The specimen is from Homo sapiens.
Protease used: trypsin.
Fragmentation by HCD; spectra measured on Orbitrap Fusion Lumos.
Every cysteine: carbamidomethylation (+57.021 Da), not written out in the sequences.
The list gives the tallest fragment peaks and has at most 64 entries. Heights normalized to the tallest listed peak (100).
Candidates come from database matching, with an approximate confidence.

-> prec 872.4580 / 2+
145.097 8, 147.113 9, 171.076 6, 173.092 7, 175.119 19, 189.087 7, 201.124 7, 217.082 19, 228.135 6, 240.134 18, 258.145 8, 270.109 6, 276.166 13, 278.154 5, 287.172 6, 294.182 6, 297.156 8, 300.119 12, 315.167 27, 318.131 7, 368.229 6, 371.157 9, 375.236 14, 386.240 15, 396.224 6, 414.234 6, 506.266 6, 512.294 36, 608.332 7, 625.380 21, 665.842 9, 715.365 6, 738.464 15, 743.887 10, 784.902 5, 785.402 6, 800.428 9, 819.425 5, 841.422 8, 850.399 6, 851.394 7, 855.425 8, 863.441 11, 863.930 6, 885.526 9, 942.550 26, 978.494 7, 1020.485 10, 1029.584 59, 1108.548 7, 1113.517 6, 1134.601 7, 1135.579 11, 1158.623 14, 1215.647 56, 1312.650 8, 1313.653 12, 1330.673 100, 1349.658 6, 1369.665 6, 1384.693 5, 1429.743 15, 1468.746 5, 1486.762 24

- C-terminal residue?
  R, arginine.

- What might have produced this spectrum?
  #1 GSLGVDGESGFLLHVTR (confidence 99%)

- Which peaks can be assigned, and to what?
  - 175.119: y1
- 189.087: ES-CO internal
- 201.124: SL internal
- 217.082: ES internal
- 240.134: b3-H2O
- 258.145: b3
- 276.166: y2
- 287.172: a4
- 297.156: b4-H2O
- 315.167: b4
- 375.236: y3
- 386.240: a5
- 396.224: b5-H2O
- 414.234: b5
- 512.294: y4
- 608.332: y11²⁺
- 625.380: y5
- 665.842: y12²⁺
- 738.464: y6
- 743.887: y14²⁺
- 785.402: b16²⁺
- 800.428: y15²⁺
- 863.441: parent-H2O²⁺
- 885.526: y7
- 942.550: y8
- 1029.584: y9
- 1158.623: y10
- 1215.647: y11
- 1312.650: y12-H2O
- 1313.653: y12-NH3
- 1330.673: y12
- 1369.665: b14
- 1429.743: y13
- 1468.746: b15
- 1486.762: y14

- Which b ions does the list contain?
  b3, b4, b5, b14, b15 and b16.